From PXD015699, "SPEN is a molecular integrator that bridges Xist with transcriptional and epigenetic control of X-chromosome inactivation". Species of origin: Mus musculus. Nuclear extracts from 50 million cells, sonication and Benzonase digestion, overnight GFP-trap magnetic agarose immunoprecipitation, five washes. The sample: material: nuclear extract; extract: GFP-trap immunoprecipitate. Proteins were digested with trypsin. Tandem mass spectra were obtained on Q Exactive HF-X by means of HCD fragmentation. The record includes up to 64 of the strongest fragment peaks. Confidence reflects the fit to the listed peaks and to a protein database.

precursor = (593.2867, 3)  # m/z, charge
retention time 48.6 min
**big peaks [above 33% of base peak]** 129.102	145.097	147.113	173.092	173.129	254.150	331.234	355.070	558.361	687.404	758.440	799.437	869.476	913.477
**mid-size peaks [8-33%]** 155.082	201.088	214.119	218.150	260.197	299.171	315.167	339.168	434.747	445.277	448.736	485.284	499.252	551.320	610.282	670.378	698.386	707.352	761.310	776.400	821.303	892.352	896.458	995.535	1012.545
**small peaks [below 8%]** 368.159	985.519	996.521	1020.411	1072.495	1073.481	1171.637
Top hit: MKEEMDGAQAELNALK - 0.99
Modifications: none | Theoretical neutral mass: 1776.8386 Da | Error: -0.2 ppm | Backbone bonds with an ion: 8 of 15 | From protein: Tumor susceptibility gene 101 protein (Tsg101, Q61187) | Residues: 243-258 | Taxon: Mus musculus | Order not shown by the fragments: M1-A8
Identified fragments: {"129.102": "y1-H2O+", "147.113": "y1+", "260.197": "y2+", "299.171": "internal LNA", "331.234": "y3+", "434.747": "y8-H2O++", "445.277": "y4+", "558.361": "y5+", "670.378": "y6-NH3+", "687.404": "y6+", "758.440": "y7+", "869.476": "y8-NH3+", "892.352": "b8+", "1020.411": "b9+"}
Looks chimeric with: ATVNTFGYIAK/2 at m/z 592.82, with b2+ 173.092, y2+ 218.150, y5+ 551.320, y6+ 698.386, y7+ 799.437, y8+ 913.477, y9+ 1012.545